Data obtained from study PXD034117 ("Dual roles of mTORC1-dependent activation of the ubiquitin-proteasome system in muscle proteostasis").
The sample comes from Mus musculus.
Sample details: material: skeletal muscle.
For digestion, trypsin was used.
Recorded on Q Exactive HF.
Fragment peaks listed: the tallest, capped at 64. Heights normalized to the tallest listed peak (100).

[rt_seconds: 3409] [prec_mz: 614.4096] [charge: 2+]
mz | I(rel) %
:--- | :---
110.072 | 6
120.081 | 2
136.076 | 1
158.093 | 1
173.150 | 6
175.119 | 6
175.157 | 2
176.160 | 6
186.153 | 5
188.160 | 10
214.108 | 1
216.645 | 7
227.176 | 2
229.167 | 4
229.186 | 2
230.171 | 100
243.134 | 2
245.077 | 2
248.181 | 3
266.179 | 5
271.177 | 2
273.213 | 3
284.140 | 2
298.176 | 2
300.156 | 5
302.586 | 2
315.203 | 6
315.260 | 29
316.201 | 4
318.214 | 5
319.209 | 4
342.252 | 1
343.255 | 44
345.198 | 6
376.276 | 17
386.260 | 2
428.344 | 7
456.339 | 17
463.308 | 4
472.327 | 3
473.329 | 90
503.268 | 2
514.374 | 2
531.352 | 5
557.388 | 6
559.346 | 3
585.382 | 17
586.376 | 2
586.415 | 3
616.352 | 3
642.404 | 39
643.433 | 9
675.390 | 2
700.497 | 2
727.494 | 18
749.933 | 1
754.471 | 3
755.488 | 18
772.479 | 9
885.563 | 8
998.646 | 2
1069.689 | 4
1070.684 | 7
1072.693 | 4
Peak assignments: {"230.171": "tag ion", "243.134": "internal IE", "300.156": "internal IEG", "315.260": "a_1", "343.255": "b_1", "376.276": "y_1", "428.344": "a_2", "456.339": "b_2", "473.329": "y_2", "557.388": "a_3", "585.382": "b_3", "586.415": "y_3", "642.404": "b_4", "643.433": "y_4", "727.494": "a_5", "754.471": "y_5-H2O", "755.488": "b_5", "772.479": "y_5", "885.563": "y_6"}
First choice: [+229.1629]-LIEGLPK[+229.1629] [0.99]
Mods: a TMT 6/10/11-plex tag on the N-terminus and a TMT 6/10/11-plex tag on K7 | Molecular formula: C52[13C]8H104N10[15N]2O14 | Precursor mass error: +3.5 ppm | Share of listed intensity explained: 74% | Backbone bonds with an ion: 6 of 6 | From protein: Large ribosomal subunit protein mL37 (Mrpl37, Q921S7) | Location: 128-134 | Species: Mus musculus